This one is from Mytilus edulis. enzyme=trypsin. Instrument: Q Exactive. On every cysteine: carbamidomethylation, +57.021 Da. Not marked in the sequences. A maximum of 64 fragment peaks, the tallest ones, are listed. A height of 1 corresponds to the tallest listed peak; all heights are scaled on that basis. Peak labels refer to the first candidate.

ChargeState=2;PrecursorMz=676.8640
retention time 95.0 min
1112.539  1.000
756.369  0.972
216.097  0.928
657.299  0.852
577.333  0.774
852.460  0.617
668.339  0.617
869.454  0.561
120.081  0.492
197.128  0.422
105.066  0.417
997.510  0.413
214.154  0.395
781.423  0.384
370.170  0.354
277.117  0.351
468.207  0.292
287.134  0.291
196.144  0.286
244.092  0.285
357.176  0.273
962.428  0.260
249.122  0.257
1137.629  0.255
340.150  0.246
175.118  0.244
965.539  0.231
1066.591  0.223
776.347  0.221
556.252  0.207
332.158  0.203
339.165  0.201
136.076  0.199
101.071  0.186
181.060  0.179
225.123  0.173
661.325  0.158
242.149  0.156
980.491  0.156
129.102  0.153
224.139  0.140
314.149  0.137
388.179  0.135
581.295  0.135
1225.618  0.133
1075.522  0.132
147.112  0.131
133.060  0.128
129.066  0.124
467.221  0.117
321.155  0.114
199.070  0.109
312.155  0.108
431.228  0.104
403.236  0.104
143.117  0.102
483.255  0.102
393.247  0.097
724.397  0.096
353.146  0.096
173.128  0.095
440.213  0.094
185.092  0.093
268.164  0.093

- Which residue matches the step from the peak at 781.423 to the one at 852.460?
  Gap 71.037: alanine (A), residue mass 71.037.

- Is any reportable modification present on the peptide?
  No, there is none to report.

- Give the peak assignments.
  y(1)+ 147.112 | y(3)+ 393.247 | y(5)+ 577.333 | y(6)+ 724.397 | y(7)+ 781.423 | y(8)+ 852.460 | y(9)+ 965.539 | y(10)+ 1066.591 | y(11)+ 1137.629 | b(2)+ 216.097 | b(3)+ 287.134 | b(4)+ 388.179 | y(1)-H2O+ 129.102 | b(2)-NH3+ 199.070 | b(4)-H2O+ 370.170 | b(5)-H2O+ 483.255 | internal IAG 242.149 | internal FPS-H2O 314.149 | internal FPS 332.158 | internal PSFV 431.228 | immonium Q 101.071 | immonium F 120.081

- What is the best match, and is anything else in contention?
  SQATIAGFPSFVK
Probability: 99%